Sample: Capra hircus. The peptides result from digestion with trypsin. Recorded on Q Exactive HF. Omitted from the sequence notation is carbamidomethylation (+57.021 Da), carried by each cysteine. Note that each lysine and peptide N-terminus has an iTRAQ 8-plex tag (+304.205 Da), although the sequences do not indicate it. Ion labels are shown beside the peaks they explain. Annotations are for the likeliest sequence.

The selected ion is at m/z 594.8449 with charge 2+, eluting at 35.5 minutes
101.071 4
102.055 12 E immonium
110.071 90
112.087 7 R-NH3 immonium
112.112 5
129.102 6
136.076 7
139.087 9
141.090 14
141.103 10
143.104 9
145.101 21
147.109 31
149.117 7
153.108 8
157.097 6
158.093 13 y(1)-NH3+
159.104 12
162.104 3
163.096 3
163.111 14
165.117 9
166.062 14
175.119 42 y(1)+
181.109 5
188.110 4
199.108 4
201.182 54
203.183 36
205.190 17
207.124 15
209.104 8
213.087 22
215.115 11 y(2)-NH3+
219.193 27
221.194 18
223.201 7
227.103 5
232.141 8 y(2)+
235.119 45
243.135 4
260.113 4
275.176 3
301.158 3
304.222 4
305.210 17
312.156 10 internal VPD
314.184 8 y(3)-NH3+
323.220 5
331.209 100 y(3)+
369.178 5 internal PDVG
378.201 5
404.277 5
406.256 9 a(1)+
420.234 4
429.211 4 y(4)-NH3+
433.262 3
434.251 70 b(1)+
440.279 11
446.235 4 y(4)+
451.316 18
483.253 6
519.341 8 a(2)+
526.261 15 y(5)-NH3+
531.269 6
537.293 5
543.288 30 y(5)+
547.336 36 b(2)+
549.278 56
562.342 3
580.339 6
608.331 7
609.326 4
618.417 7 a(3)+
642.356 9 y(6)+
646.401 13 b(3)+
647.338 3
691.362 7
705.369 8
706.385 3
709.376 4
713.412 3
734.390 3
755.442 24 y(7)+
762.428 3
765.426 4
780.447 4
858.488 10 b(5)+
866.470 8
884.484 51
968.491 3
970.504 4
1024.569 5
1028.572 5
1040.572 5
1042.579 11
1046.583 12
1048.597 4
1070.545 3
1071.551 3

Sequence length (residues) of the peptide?
Residue count: 8.

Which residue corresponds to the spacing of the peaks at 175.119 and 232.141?
For a gap of 57.022, the match is glycine (G), with residue mass 57.021.

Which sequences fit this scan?
- ELVPDVGR (confidence 0.99)

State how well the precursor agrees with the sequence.
The error is -5.4 ppm, given a calculated m/z of 594.8481.

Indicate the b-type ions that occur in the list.
b1, b2, b3 and b5.

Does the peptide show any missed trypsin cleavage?
None present.

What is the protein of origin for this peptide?
Probable E3 ubiquitin-protein ligase HERC4 (HERC4, A0A452EC60), residues 860 to 867; it is shared, with other genes numbering 3.